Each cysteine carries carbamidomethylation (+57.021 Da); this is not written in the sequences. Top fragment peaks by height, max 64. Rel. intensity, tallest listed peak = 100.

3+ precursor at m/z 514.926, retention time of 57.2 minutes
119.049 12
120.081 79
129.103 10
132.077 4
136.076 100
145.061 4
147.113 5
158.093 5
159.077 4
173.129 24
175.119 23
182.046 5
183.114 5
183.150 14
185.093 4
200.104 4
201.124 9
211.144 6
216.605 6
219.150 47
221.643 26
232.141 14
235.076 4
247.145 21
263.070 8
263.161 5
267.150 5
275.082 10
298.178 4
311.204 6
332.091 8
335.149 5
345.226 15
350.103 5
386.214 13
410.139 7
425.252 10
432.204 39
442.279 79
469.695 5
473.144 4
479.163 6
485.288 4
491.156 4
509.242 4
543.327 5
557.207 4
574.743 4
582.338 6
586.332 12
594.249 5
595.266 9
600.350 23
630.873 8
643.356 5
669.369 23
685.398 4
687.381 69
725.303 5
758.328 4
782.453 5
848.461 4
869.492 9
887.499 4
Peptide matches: {"VFFDM[Oxidation]SLSGTPIGR": 0.99}
Chemical formula: C69H107N17O21S
Explained intensity: 65%
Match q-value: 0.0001
Order not shown by the fragments: V1-F2, F3-D4, S6-L7
What each peak is:
y1	175.119
y2	232.141
y3	345.226
y4	442.279
y4^2	221.643
y5	543.327
y6	600.350
y7	687.381
y9	887.499
b2	247.145
b4	509.242
y1-17	158.093
y4-17	425.252
y5-18^2	263.161
y6-18	582.338
y7-18	669.369
y8-18	782.453
y9-18	869.492
b6-18	725.303
a2	219.150
int(SG)	145.061
int(GT)	159.077
int(SL-28)	173.129
int(SL-18)	183.114
int(PI-28)	183.150
int(SL)	201.124
int(PI)	211.144
int(M[Oxidation]S)	235.076
int(DM[Oxidation])	263.070
int(DM[Oxidation]S-18)	332.091
int(DM[Oxidation]S)	350.103
int(FDM[Oxidation])	410.139
int(FFDM[Oxidation])	557.207
F immonium	120.081

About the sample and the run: Sample details: organism: Arabidopsis thaliana; strain: Columbia; material: submerged culture medium; genotype: wild type; medium: B5 liquid medium with 1% sucrose; extract: Lys-C/trypsin digest. Proteins were proteolysed with trypsin. Mass spectrometer Q Exactive, fragmentation HCD.